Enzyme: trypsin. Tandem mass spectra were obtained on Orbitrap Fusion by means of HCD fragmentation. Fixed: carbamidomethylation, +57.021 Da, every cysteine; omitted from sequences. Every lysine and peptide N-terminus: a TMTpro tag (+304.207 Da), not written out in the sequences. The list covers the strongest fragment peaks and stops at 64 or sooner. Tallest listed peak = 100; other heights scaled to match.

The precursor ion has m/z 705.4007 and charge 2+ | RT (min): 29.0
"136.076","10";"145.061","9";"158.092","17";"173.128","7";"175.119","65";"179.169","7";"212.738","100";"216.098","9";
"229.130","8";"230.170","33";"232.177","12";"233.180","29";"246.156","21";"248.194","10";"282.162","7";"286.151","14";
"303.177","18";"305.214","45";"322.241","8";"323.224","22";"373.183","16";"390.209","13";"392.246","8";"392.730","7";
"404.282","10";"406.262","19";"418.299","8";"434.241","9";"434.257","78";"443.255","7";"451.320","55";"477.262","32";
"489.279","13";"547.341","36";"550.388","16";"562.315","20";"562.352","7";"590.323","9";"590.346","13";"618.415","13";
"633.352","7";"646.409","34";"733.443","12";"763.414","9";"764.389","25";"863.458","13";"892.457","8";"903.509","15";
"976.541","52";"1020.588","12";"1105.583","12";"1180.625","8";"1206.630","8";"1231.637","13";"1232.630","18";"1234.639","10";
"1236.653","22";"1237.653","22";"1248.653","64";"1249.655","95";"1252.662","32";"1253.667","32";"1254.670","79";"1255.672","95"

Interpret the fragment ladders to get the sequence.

The precursor sits at m/z 705.4007 with charge 2+, so the neutral mass is 1408.787 Da.

y ions: C-terminus first, starting mass water plus a proton (19.018):
y1 175.119: +156.101 = R
y2 246.156: +71.037 = A
y3 303.177: +57.021 = G
y4 390.209: +87.032 = S
y5 489.279: +99.070 = V
y6 590.323: +101.044 = T
y8 764.389: +174.066 = a mass that would fit S + S
y9 863.458: +99.069 = V
y10 976.541: +113.083 = L/I
How far from the last y ion to MH+? 433.25 = E with the terminal +304.21

We read the b series from the N-terminus, starting from a proton (1.007):
b1 434.257: +433.250 = E with the terminal +304.21
b2 547.341: +113.084 = L/I
b3 646.409: +99.068 = V
b4 733.443: +87.034 = S
b 1020.588: +287.145 = a gap consistent with M + R, or T + W

From b 733.443, y 590.323 and the neutral mass: 87.04 = S

Assigned peptide ELVSSTVSGAR, theoretical mass 1408.785 Da. Telling L from I takes more than these masses.

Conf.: high
Annotation: 175.119 -> y1, 246.156 -> y2, 303.177 -> y3, 390.209 -> y4, 489.279 -> y5, 590.323 -> y6, 764.389 -> y8, 863.458 -> y9, 976.541 -> y10, 434.257 -> b1, 547.341 -> b2, 646.409 -> b3, 733.443 -> b4, 1020.588 -> b7, 158.092 -> y1-NH3, 229.130 -> y2-NH3, 286.151 -> y3-NH3, 373.183 -> y4-NH3, 903.509 -> b6-H2O, 406.262 -> a1, 618.415 -> a3, 216.098 -> int. SGA, 305.214 -> whole tag